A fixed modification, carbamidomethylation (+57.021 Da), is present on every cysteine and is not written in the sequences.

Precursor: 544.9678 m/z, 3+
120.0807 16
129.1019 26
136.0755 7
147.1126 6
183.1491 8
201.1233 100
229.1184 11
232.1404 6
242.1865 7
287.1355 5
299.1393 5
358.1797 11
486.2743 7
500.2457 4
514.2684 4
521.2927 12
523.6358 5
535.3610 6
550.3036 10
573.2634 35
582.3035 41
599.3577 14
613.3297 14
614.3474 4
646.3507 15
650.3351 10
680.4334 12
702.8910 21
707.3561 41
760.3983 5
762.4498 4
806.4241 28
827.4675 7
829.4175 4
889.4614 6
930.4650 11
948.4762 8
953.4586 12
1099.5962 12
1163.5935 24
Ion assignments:
y1	147.1126
y5	521.2927
y6	650.3351
y7	707.3561
y8	806.4241
y9	953.4586
y11	1163.5935
y11++	582.3035
y12++	646.3507
y13++	702.8910
b2	229.1184
b6	680.4334
b7	827.4675
y1-H2O	129.1019
y2-H2O	242.1865
y9-CH4SO	889.4614
y11-CH4SO	1099.5962
y11-CH4SO++	550.3036
y12-CH4SO++	614.3474
a2	201.1233
p-CH4SO+++	523.6358
internal PIM(ox)	358.1797
internal KPIM(ox)	486.2743
internal PIM(ox)VG	514.2684
Sequences that fit:
#1 DILKPIM(ox)VGESSSLK | secure, 99%
Chemical formula: C71H125N17O24S
Mass error: +0.7 ppm
Share of listed intensity explained: 74%
Backbone bonds with an ion: 9 of 14
Protein: Protease Do-like 8 (KIW84_011892, A0A9D5BG97)
Protein positions: 229-243
Measured neutral mass: 1631.882 Da

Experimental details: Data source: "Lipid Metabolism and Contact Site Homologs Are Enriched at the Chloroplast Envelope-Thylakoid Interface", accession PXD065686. The sample material stems from Lathyrus oleraceus. The sample: material: chloroplast membrane fraction; extract: sucrose gradient membrane fraction, in-gel tryptic digest. Proteins were cut into peptides with trypsin. Run on Orbitrap Eclipse.